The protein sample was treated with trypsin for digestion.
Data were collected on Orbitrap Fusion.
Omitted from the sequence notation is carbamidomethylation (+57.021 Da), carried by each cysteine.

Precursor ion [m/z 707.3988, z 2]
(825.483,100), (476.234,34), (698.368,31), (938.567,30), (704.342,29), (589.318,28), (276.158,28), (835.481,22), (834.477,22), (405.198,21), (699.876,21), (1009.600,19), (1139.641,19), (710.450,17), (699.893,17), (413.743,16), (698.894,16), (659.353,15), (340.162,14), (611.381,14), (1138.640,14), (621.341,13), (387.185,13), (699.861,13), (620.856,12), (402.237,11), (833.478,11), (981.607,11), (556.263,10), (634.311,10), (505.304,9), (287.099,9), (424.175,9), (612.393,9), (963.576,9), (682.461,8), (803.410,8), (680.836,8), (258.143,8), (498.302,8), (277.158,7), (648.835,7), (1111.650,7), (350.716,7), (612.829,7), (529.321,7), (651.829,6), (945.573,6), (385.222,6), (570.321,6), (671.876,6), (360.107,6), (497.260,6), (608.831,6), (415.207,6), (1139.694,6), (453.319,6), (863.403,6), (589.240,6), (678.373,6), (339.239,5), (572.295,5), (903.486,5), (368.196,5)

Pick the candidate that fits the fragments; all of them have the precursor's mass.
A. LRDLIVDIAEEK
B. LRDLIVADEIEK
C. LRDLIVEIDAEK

Answer A: LRDLIVDIAEEK. Number of matched b and y ions: 15 for A, 8 for B and 8 for C.

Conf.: near certain
Ion assignments:
* 825.483 = b7
* 476.234 = y4
* 938.567 = b8
* 704.342 = y6
* 589.318 = y5
* 276.158 = y2
* 405.198 = y3
* 1009.600 = b9
* 1139.641 = b10 M+1
* 710.450 = b6
* 698.894 = precursor-NH3^2+
* 611.381 = b5
* 1138.640 = b10
* 387.185 = y3-H2O
* 981.607 = a9
* 505.304 = b9^2+
* 682.461 = a6
* 803.410 = y7
* 258.143 = y2-H2O
* 498.302 = b4
* 385.222 = b3
* 572.295 = y5-NH3
* 368.196 = b3-NH3